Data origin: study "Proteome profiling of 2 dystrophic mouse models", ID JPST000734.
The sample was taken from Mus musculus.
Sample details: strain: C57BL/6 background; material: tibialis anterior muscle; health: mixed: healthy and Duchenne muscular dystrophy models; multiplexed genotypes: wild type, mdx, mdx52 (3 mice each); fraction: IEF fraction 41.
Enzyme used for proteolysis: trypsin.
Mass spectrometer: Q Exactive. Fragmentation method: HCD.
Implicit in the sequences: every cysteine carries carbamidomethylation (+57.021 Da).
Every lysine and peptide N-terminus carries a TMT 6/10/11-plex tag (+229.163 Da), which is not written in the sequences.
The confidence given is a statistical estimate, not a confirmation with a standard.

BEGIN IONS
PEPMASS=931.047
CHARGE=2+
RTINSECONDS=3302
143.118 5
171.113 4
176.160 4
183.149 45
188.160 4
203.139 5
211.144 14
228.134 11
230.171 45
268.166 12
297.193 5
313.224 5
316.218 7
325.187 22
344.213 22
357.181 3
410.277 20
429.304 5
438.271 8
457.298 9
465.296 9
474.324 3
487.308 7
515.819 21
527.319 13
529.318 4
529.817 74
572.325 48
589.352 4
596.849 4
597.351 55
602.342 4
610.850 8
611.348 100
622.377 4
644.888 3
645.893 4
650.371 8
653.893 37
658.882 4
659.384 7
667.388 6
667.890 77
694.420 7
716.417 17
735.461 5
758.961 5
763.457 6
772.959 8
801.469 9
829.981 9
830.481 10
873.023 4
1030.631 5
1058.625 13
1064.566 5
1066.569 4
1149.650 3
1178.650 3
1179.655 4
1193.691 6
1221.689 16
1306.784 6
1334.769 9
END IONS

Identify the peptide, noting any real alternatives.
NLDKEYLPIGGLA
P(correct): 99%

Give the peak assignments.
611.348 [b6^2]; 667.890 [b7^2]; 572.325 [b3]; 183.149 [LP-CO internal]; 230.171 [whole tag]; 344.213 [b1]; 325.187 [PIGG internal]; 716.417 [b8^2]; 1221.689 [b6]; 211.144 [LP internal]; 1058.625 [b5]; 527.319 [y6]; 268.166 [PIG internal]; 228.134 [IGG internal]; 830.481 [b11^2 M+1]; 1334.769 [b7]; 829.981 [b11^2]; 457.298 [b2]; 801.469 [b10^2]; 772.959 [b9^2]; 650.371 [KEY internal]; 438.271 [PIGGL internal]; 659.384 [b7-H2O^2 M+1]; 487.308 [KE internal]; 316.218 [a1]; 1193.691 [a6]; 763.457 [KEYL internal]; 1306.784 [a7]; 143.118 [IG-CO internal]; 203.139 [y2]; 429.304 [a2]; 1030.631 [a5]; 658.882 [b7-H2O^2]; 602.342 [b6-H2O^2]; 171.113 [IG internal]

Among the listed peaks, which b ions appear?
b1, b2, b3, b5, b6, b7, b8, b9, b10 and b11.